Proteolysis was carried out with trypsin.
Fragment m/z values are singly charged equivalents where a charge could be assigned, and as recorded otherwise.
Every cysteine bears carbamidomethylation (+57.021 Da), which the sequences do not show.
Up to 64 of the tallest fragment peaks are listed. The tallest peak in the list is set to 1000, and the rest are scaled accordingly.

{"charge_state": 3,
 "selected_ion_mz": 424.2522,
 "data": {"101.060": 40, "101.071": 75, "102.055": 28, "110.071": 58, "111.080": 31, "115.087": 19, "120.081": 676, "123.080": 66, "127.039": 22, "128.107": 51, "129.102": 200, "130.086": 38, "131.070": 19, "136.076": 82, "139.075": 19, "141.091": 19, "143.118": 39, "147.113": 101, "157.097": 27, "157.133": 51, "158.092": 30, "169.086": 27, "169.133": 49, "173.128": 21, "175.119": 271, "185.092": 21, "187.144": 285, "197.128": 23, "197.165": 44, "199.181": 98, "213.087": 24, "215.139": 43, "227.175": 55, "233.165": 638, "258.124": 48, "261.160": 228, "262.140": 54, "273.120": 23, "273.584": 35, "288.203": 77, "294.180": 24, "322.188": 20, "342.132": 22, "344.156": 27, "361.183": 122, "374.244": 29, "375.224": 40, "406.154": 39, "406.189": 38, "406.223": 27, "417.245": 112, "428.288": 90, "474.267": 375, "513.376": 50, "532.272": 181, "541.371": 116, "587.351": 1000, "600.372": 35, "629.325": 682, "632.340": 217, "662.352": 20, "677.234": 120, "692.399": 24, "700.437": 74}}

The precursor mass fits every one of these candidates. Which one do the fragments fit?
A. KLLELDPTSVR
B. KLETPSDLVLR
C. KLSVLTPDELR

Option C, KLSVLTPDELR.

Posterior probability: 99%
Explained peaks:
- 175.119: y1
- 288.203: y2
- 417.245: y3
- 532.272: y4
- 629.325: y5
- 428.288: b4
- 541.371: b5
- 158.092: y1-NH3
- 258.124: y4-NH3++
- 513.376: a5
- 342.132: internal-PDE
- 102.055: imm E